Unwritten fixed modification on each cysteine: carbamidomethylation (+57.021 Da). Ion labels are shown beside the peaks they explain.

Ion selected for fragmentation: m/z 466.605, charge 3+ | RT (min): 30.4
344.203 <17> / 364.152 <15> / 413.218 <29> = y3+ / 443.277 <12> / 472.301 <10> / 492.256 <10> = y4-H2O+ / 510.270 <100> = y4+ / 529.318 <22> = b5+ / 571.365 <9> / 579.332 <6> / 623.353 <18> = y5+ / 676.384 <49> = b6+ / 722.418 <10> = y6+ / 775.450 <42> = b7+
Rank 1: GFKPVFVIPHEK
Certainty: fairly confident
Competing matches: n/a
Calculated monoisotopic mass: 1396.7867 Da | Backbone bonds with an ion: 5 of 11 | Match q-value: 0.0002 | Observed mass: 1396.793 Da | Residues whose order the peaks leave open: G1-V5, H10-K12

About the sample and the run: Material from Arabidopsis thaliana was analysed. Experimental condition: strain: Col-0; time: 2.5 weeks growth; medium: soil, 16 hour photoperiod. Peptides were generated by digestion with trypsin. Instrument used: Q Exactive.